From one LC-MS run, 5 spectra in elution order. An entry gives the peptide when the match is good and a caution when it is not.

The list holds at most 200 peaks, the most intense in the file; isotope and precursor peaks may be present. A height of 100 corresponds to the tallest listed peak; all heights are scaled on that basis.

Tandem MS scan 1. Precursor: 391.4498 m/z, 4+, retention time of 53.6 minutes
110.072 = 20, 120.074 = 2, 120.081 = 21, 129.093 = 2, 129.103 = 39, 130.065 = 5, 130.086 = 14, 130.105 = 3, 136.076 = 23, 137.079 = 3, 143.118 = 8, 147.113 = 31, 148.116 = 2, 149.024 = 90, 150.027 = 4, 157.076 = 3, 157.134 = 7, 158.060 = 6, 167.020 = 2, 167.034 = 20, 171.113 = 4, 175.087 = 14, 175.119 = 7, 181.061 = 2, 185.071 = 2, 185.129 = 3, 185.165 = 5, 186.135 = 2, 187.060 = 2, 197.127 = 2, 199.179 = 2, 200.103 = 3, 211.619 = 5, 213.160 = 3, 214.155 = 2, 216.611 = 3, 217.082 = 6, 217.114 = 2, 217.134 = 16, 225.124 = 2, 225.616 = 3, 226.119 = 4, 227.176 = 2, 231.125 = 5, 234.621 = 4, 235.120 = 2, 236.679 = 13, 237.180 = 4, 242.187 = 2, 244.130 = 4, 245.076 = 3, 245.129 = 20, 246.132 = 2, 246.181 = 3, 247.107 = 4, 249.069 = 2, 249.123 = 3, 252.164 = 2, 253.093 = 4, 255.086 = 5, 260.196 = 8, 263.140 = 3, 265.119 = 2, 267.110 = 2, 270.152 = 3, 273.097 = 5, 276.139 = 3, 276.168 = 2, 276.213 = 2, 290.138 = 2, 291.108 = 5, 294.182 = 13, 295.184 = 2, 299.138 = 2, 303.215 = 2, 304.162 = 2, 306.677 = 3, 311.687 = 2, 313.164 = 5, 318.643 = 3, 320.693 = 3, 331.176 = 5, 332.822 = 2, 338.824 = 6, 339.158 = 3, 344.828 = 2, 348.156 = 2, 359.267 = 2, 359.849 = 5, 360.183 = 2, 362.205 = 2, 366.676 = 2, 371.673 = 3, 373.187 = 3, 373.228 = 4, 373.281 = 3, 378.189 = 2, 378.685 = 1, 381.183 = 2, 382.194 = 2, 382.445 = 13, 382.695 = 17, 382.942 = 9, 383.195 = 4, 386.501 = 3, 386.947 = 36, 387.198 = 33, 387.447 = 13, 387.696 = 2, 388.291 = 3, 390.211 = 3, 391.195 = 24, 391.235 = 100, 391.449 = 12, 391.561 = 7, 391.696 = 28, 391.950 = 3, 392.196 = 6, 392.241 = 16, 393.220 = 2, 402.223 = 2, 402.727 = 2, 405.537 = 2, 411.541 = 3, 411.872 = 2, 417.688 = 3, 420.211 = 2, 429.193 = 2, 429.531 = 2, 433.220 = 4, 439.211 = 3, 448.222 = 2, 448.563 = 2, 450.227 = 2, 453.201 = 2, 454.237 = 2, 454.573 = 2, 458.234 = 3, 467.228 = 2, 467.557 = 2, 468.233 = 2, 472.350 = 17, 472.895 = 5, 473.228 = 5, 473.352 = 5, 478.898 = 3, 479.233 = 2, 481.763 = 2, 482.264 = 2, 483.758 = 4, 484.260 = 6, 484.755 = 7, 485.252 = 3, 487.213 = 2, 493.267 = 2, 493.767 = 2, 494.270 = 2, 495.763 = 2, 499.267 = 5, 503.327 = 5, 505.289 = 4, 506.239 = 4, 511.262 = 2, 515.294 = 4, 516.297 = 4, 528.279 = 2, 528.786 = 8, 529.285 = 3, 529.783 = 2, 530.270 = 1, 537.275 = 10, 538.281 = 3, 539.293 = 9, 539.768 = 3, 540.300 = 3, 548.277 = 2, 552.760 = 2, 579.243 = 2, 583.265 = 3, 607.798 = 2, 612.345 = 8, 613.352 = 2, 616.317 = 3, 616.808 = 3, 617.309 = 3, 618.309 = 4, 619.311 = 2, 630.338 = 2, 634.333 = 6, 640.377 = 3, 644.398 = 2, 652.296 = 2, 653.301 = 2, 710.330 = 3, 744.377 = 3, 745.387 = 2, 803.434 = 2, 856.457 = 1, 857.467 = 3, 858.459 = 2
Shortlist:
1) W(+15.99)KHEYYHDKLK, likely, 75%
Ion assignments: 147.113: y1 | 260.196: y2 | 388.291: y3 | 252.164: y4^2+ | 640.377: y5 | 320.693: y5^2+ | 803.434: y6 | 402.223: y6^2+ | 483.758: y7^2+ | 548.277: y8^2+ | 616.808: y9^2+ | 411.541: y9^3+ | 454.237: y10^3+ | 331.176: b2 | 468.233: b3 | 234.621: b3^2+ | 652.296: b9^2+ | 472.895: b10^3+ | 129.103: y1-H2O | 130.086: y1-NH3 | 242.187: y2-H2O | 186.135: y3-NH3^2+ | 311.687: y5-H2O^2+ | 393.220: y6-H2O^2+ | 539.768: y8-NH3^2+ | 607.798: y9-H2O^2+ | 313.164: b2-H2O | 450.227: b3-H2O | 225.616: b3-H2O^2+ | 290.138: b4-H2O^2+ | 371.673: b5-H2O^2+ | 453.201: b6-H2O^2+ | 579.243: b8-H2O^2+ | 175.087: a1 | 386.947: prec-H2O^4+ | 391.449: prec^4+ | 494.270: int(HDKL) | 110.072: imm(H) | 136.076: imm(Y) | 130.105: y1-H2O isotope | 137.079: imm(Y) isotope | 148.116: y1 isotope | 235.120: b3^2+ isotope | 387.198: prec-H2O^4+ isotope | 387.447: prec-H2O^4+ 2nd isotope | 387.696: prec-H2O^4+ 3rd isotope | 402.727: y6^2+ isotope | 411.872: y9^3+ isotope | 454.573: y10^3+ isotope | 473.228: b10^3+ isotope | 617.309: y9^2+ isotope

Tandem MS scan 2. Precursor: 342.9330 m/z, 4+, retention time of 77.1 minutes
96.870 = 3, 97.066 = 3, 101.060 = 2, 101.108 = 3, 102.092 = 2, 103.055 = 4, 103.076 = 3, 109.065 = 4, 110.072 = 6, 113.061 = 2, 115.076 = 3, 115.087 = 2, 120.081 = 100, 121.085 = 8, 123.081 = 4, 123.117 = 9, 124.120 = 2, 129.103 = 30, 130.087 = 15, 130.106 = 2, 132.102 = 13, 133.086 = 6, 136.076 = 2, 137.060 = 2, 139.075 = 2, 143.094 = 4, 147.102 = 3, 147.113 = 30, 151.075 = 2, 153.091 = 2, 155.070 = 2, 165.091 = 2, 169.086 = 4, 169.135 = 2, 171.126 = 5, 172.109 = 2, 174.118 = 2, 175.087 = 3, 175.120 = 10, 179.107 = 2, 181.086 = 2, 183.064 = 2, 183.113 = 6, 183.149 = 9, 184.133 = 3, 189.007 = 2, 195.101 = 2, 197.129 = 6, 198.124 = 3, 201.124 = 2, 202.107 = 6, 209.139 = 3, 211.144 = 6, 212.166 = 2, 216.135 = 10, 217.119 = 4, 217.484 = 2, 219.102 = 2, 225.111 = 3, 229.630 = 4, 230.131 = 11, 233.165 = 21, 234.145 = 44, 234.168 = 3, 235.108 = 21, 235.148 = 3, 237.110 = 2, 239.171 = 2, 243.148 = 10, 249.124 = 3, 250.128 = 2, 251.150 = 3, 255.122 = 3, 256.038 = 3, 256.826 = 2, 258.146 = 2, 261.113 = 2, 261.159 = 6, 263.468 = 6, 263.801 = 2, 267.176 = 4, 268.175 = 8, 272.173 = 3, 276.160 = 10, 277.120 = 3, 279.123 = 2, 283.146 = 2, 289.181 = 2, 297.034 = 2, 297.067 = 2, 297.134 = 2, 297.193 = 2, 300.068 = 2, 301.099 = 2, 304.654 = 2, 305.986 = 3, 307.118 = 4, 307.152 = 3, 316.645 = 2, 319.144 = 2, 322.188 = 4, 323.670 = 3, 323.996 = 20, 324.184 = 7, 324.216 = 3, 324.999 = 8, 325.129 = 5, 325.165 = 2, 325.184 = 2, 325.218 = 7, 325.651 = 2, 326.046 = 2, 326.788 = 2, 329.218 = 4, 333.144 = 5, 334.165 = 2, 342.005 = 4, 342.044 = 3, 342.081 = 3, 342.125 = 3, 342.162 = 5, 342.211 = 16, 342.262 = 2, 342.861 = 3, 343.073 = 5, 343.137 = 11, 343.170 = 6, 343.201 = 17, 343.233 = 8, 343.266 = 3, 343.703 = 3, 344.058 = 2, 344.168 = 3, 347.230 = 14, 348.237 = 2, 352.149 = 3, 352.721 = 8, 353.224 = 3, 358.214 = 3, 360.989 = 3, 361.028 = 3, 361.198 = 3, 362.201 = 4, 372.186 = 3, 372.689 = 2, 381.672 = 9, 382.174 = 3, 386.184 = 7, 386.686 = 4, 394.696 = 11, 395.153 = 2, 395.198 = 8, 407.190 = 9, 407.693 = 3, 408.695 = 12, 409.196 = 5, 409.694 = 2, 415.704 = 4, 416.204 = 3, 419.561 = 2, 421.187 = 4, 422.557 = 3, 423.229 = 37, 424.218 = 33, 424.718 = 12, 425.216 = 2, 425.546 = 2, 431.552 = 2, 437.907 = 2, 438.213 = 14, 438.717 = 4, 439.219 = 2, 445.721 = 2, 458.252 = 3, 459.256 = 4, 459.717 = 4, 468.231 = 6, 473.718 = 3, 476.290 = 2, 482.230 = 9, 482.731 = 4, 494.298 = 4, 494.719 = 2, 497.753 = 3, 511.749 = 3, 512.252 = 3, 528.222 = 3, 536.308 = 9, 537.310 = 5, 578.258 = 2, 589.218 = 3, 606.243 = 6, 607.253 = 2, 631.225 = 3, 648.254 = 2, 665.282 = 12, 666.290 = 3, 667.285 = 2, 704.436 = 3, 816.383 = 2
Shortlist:
1) NM(+31.99)HLHPLFLSK, likely, 80%
Ion assignments: 147.113: y1 | 234.145: y2 | 347.230: y3 | 174.118: y3^2+ | 494.298: y4 | 704.436: y6 | 352.721: y6^2+ | 528.222: b4 | 665.282: b5 | 333.144: b5^2+ | 381.672: b6^2+ | 438.213: b7^2+ | 511.749: b8^2+ | 129.103: y1-H2O | 130.087: y1-NH3 | 216.135: y2-H2O | 217.119: y2-NH3 | 329.218: y3-H2O | 476.290: y4-H2O | 648.254: b5-NH3 | 358.214: int(PLF) | 101.108: imm(K) | 110.072: imm(H) | 120.081: imm(F) | 121.085: imm(F) isotope | 130.106: y1-H2O isotope | 235.148: y2 isotope | 348.237: y3 isotope | 353.224: y6^2+ isotope | 382.174: b6^2+ isotope | 438.717: b7^2+ isotope | 439.219: b7^2+ 2nd isotope | 512.252: b8^2+ isotope | 666.290: b5 isotope

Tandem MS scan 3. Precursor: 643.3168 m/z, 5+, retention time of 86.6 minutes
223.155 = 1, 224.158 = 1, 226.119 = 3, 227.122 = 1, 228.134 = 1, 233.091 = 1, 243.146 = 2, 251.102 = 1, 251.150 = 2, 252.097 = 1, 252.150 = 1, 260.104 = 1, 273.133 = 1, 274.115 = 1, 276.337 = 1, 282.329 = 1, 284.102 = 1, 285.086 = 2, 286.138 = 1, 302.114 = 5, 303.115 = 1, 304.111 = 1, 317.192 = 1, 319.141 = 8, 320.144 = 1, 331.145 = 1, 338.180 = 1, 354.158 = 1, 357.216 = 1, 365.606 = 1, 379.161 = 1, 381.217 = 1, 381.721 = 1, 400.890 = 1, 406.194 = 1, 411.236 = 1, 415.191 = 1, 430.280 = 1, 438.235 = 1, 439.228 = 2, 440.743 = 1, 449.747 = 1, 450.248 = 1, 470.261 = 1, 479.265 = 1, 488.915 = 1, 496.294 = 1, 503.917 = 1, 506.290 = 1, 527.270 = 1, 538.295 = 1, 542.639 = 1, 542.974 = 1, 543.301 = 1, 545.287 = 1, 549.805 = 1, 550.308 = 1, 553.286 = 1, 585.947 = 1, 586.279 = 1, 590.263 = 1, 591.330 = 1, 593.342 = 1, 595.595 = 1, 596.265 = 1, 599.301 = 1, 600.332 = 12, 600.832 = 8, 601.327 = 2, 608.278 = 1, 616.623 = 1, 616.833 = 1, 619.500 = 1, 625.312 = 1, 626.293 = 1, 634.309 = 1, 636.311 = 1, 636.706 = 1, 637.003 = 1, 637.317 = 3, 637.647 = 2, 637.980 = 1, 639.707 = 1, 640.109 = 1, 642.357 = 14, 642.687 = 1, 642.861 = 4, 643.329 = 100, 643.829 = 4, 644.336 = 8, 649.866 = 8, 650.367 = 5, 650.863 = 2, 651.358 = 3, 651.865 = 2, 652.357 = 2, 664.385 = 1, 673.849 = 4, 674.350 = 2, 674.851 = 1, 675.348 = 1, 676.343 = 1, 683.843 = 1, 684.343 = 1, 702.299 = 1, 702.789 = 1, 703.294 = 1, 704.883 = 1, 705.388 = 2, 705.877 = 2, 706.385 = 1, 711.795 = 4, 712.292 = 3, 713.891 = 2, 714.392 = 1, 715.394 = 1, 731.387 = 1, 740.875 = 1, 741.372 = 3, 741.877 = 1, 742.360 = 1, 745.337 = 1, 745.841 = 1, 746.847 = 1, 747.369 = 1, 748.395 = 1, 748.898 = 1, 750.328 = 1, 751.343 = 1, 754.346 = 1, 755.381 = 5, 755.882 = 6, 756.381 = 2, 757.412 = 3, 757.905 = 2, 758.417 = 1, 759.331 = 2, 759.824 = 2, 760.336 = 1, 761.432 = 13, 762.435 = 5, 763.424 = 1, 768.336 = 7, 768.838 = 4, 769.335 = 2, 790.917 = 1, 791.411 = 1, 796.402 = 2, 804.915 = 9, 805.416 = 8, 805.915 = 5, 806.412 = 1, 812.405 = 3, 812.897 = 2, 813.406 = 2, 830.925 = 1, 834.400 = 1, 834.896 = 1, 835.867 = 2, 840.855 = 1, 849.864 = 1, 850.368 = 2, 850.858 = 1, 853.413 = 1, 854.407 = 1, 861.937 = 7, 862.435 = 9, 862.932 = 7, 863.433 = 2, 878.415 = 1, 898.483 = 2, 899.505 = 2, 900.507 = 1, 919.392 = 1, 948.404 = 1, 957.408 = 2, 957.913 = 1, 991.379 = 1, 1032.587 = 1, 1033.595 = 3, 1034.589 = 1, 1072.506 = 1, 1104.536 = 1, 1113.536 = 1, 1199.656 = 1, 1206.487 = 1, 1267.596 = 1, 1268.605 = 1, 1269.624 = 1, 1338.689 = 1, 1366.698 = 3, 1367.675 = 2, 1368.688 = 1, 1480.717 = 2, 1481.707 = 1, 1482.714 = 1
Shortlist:
1) TNEKNDC(+57.02)EKSESIYSQVTSLHPAYIAAR selected as M+1, probable, 90%
Mods: carbamidomethylation on C7
Ion assignments: 317.192: y3 | 430.280: y4 | 593.342: y5 | 664.385: y6 | 761.432: y7 | 381.217: y7^2+ | 898.483: y8 | 449.747: y8^2+ | 506.290: y9^2+ | 549.805: y10^2+ | 1199.656: y11 | 600.332: y11^2+ | 649.866: y12^2+ | 713.891: y13^2+ | 757.412: y14^2+ | 702.299: b6 | 991.379: b8 | 1206.487: b10 | 711.795: b12^2+ | 768.336: b13^2+ | 849.864: b14^2+ | 957.408: b16^2+ | 591.330: y11-H2O^2+ | 704.883: y13-H2O^2+ | 705.388: y13-NH3^2+ | 748.395: y14-H2O^2+ | 748.898: y14-NH3^2+ | 702.789: b12-H2O^2+ | 759.331: b13-H2O^2+ | 840.855: b14-H2O^2+ | 948.404: b16-H2O^2+ | 639.707: prec-NH3^5+ | 338.180: int(SLH) | 379.161: int(YSQ) | 439.228: int(TSLH) | 381.721: y7^2+ isotope | 450.248: y8^2+ isotope | 550.308: y10^2+ isotope | 600.832: y11^2+ isotope | 650.367: y12^2+ isotope | 650.863: y12^2+ 2nd isotope | 703.294: b12-H2O^2+ isotope | 712.292: b12^2+ isotope | 714.392: y13^2+ isotope | 762.435: y7 isotope | 768.838: b13^2+ isotope | 769.335: b13^2+ 2nd isotope | 850.368: b14^2+ isotope | 957.913: b16^2+ isotope

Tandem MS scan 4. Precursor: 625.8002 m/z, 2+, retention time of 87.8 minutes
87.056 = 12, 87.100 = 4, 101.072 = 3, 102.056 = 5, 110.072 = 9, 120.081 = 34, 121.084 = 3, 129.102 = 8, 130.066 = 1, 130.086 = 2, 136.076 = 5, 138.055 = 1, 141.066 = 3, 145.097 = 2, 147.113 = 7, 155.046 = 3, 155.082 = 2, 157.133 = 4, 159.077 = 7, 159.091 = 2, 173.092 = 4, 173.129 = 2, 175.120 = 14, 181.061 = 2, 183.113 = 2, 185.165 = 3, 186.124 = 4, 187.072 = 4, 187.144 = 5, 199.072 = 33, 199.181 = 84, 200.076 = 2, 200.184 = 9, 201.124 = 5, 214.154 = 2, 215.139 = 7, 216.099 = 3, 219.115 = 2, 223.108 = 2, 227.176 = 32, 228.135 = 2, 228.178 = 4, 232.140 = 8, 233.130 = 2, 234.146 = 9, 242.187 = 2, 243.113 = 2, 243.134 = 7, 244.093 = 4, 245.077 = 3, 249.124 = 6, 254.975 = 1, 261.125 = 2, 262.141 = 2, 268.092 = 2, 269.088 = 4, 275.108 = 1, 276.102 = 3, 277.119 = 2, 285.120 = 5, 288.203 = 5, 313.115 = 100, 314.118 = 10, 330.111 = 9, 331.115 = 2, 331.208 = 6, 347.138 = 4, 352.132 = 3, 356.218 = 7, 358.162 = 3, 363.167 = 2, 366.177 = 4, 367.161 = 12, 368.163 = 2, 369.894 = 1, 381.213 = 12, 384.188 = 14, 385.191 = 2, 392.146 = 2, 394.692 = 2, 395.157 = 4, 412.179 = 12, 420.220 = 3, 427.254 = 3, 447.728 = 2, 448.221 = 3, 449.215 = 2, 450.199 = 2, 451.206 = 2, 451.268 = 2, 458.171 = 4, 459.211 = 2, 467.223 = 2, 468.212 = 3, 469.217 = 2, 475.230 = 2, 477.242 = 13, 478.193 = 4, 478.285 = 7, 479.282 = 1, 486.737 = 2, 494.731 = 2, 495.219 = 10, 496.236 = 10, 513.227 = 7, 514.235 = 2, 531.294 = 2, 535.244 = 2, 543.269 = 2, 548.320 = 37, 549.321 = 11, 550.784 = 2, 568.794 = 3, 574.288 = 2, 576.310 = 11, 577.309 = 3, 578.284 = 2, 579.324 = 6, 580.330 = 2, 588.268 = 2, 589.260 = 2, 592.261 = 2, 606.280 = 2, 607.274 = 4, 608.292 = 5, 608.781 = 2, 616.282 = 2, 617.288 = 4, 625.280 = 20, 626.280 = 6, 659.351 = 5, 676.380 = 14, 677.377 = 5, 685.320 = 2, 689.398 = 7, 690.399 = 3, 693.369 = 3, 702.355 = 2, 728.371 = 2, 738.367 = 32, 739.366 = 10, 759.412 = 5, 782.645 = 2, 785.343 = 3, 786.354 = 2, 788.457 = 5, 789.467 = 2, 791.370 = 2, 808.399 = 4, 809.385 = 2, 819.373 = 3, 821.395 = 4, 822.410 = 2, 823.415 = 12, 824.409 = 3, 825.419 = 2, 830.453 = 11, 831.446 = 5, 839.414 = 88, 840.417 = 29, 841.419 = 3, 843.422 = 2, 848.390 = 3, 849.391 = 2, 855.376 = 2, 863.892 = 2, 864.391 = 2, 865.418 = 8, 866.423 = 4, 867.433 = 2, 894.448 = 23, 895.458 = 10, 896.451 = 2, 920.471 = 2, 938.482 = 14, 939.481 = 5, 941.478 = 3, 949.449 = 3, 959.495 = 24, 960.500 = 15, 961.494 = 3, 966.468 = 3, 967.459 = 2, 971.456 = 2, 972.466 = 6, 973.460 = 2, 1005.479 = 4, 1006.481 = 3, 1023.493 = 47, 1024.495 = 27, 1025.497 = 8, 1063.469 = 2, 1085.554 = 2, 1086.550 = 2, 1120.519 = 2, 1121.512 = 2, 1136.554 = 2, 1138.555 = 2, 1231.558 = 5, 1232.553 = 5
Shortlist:
1) TNN(-17.03)VTLEDFSK, possible, 45%
2) TN(-17.03)NVTLEDFSK, unlikely, 30%
The doubt is over which residue is modified.
Ion assignments, taking the likeliest candidate: 147.113: y1 | 234.146: y2 | 381.213: y3 | 496.236: y4 | 738.367: y6 | 839.414: y7 | 938.482: y8 | 216.099: b2 | 313.115: b3 | 412.179: b4 | 513.227: b5 | 129.102: y1-H2O | 130.086: y1-NH3 | 607.274: y5-H2O | 920.471: y8-H2O | 199.072: b2-NH3 | 395.157: b4-NH3 | 495.219: b5-H2O | 285.120: a3 | 384.188: a4 | 617.288: prec-NH3^2+ | 358.162: int(LED) | 392.146: int(EDF) | 459.211: int(TLED) | 87.056: imm(N) | 102.056: imm(E) | 120.081: imm(F) | 121.084: imm(F) isotope | 200.076: b2-NH3 isotope | 314.118: b3 isotope | 385.191: a4 isotope | 514.235: b5 isotope | 739.366: y6 isotope | 840.417: y7 isotope | 841.419: y7 2nd isotope | 939.481: y8 isotope

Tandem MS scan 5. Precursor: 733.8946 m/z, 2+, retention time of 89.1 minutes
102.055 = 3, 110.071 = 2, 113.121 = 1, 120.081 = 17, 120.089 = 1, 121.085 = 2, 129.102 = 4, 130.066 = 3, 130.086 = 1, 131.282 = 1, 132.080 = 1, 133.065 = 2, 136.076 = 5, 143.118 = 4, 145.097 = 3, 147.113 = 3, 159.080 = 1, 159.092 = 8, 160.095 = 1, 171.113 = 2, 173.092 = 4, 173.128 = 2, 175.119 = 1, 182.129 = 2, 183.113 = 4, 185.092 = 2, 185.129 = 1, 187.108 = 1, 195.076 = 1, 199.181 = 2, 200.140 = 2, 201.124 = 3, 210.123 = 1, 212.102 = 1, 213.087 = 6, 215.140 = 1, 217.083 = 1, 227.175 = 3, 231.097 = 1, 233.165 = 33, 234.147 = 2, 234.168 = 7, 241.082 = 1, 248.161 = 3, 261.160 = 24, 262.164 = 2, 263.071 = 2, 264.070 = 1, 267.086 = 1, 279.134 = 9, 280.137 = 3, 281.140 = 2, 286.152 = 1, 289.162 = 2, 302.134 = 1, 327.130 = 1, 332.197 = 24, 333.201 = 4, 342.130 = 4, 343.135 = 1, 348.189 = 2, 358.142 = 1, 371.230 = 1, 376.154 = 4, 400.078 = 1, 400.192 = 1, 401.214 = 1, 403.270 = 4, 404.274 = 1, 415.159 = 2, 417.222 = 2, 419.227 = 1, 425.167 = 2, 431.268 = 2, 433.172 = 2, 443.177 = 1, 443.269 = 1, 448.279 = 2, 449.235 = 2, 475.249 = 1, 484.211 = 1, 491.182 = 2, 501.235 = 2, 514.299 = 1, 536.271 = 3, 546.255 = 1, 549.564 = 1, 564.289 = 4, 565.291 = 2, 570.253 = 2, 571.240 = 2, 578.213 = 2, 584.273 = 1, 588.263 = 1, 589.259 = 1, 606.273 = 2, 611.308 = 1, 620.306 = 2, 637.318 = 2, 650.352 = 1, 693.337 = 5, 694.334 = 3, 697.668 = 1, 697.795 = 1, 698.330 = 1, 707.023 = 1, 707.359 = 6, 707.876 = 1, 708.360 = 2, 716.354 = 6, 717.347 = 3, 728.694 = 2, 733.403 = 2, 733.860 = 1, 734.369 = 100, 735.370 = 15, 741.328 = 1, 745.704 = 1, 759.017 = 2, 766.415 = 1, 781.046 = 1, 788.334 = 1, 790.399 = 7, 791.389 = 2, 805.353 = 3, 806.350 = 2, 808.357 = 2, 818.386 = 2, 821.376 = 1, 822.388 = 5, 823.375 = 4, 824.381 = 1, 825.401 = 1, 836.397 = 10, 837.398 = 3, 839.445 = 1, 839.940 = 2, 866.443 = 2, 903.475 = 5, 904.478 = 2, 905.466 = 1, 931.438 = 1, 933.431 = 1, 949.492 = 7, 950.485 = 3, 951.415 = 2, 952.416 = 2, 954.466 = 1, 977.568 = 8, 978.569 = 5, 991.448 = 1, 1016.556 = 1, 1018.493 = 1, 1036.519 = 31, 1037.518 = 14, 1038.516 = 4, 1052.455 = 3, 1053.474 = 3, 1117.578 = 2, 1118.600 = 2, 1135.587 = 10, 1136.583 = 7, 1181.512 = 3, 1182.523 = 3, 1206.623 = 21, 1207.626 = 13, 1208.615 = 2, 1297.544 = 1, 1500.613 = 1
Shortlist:
1) FIAVSLESD(+57.02)SLTK, likely, 75%
Ion assignments: 147.113: y1 | 248.161: y2 | 448.279: y4 | 707.359: y6 | 836.397: y7 | 949.492: y8 | 475.249: y8^2+ | 1036.519: y9 | 1135.587: y10 | 1206.623: y11 | 261.160: b2 | 332.197: b3 | 431.268: b4 | 129.102: y1-H2O | 130.086: y1-NH3 | 818.386: y7-H2O | 1117.578: y10-H2O | 233.165: a2 | 403.270: a4 | 143.118: int(AV-CO) | 171.113: int(AV) | 173.128: int(SL-CO) | 183.113: int(SL-H2O) | 185.129: int(IA) | 187.108: int(VS) | 201.124: int(SL) | 215.140: int(LT) | 217.083: int(ES) | 371.230: int(IAVS) | 102.055: imm(E) | 120.081: imm(F) | 121.085: imm(F) isotope | 234.168: a2 isotope | 262.164: b2 isotope | 333.201: b3 isotope | 404.274: a4 isotope | 708.360: y6 isotope | 837.398: y7 isotope | 1037.518: y9 isotope | 1038.516: y9 2nd isotope | 1136.583: y10 isotope | 1207.626: y11 isotope

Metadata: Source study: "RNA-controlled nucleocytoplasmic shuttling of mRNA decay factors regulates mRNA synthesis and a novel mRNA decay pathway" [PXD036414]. The sample comes from Saccharomyces cerevisiae. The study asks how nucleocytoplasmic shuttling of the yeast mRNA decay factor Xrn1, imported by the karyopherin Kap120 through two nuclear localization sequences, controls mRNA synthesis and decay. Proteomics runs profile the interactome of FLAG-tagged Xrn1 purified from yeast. Sample conditions: treatment: anti-FLAG pull-down (bait Xrn1-FLAG); extract: SDS-PAGE in-gel tryptic digest. Cleaved with trypsin. Instrument and fragmentation method: Q Exactive, HCD.